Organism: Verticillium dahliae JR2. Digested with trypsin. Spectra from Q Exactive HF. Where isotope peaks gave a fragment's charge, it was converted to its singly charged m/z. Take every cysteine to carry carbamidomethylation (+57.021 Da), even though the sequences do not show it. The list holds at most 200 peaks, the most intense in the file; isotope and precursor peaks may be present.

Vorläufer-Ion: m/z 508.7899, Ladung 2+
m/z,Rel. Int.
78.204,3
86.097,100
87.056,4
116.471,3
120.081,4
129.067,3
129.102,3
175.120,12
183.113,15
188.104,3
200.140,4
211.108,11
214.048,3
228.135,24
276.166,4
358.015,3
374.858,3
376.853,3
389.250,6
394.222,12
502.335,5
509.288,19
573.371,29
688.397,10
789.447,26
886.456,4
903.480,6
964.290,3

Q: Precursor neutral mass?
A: 1015.565 Da, from (m/z − 1.00728) × 2.

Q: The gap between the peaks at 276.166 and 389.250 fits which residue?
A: Between the peaks lies a gap of 113.084, matching leucine or isoleucine (L/I), for which the residue mass is 113.084.

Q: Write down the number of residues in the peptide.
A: Its length is 9 residues.

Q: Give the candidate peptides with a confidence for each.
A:
  INTDALITR (very high, 99%)

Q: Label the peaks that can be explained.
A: 86.097 = immonium L/I; 573.371 = y5; 789.447 = y7; 228.135 = b2; 175.120 = y1; 211.108 = b2-NH3; 688.397 = y6; 389.250 = y3; 903.480 = y8; 502.335 = y4; 886.456 = y8-NH3; 200.140 = a2; 87.056 = immonium N; 276.166 = y2

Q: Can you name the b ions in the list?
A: b2.

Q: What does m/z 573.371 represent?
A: Peak at m/z 573.371, assigned y5: the last 5 residues (ALITR), charge 1+.